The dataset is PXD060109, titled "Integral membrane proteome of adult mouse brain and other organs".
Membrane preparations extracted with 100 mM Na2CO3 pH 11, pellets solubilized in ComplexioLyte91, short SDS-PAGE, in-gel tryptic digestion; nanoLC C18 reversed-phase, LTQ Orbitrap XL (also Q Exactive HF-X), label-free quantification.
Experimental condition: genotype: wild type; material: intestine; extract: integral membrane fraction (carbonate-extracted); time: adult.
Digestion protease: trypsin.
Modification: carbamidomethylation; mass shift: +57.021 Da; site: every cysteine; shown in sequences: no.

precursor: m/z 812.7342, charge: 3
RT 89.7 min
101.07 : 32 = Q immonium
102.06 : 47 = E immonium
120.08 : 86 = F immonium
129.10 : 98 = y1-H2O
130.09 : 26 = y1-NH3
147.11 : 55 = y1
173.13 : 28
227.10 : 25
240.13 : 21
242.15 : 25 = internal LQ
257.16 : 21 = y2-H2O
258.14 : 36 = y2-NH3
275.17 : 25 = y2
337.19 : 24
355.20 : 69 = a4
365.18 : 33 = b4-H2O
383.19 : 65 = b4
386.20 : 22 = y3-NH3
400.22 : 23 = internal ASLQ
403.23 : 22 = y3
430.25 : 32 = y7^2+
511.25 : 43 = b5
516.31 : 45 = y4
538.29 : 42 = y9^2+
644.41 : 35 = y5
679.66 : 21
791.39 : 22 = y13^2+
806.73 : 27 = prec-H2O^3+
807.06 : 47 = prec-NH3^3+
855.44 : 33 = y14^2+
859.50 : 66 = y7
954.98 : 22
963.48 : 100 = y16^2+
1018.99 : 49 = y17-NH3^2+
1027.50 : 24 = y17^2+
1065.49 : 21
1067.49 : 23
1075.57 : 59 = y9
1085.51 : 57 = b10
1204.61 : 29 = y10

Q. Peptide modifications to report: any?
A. Yes, namely cyclisation to pyroglutamate on the N-terminus.

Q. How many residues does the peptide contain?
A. Number of residues: 21.

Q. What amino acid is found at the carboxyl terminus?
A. Lysine [K].

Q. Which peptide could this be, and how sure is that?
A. [Gln->pyro-Glu]-QASLQSEKTEFESESQKLQQK - 99%

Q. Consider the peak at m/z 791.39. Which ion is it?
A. The ion y13^2+ accounts for m/z 791.39: the last 13 residues (TEFESESQKLQQK), charge 2+.

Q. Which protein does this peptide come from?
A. Melanoma inhibitory activity protein 2 (Mia2, Q91ZV0), residues 956 to 976.